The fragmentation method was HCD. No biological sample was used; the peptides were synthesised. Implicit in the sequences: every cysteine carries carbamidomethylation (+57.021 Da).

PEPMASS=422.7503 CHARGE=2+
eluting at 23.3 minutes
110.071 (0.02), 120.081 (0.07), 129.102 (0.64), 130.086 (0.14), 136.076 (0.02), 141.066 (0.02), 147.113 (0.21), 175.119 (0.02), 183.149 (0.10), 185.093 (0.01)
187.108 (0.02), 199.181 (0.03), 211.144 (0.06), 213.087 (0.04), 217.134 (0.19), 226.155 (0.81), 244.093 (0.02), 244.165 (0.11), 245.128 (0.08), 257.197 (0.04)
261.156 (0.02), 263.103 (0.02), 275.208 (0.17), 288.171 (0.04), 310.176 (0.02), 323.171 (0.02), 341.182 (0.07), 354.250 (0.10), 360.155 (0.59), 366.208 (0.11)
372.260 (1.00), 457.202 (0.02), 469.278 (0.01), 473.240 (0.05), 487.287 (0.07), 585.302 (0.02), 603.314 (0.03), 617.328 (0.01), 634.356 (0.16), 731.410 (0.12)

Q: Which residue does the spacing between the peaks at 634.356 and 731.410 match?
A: That is a gap of 97.054, so it matches proline (P) (residue mass 97.053).

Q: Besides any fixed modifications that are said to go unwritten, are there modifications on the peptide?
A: Negative.

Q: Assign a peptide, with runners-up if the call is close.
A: LPFDPKK [99%]

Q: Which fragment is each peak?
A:
mz,ion
120.081,F immonium
129.102,y1-H2O
130.086,y1-NH3
147.113,y1
183.149,a2
185.093,DP-CO internal
211.144,b2
213.087,DP internal
217.134,PF-CO internal
226.155,PK internal
245.128,PF internal
257.197,y2-H2O
263.103,FD internal
275.208,y2
341.182,b6-NH3++
354.250,y3-H2O
360.155,PFD internal
366.208,y6++
372.260,y3
469.278,y4-H2O
473.240,b4
487.287,y4
585.302,PFDPK internal
617.328,y5-NH3
634.356,y5
731.410,y6

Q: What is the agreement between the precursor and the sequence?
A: Calculated m/z: 422.7500; error: +0.7 ppm.

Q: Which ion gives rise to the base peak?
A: The peak at m/z 372.260 is y3: the last 3 residues (PKK), charge 1+.

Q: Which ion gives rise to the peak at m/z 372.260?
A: m/z 372.260 = y3; the last 3 residues (PKK), charge 1+.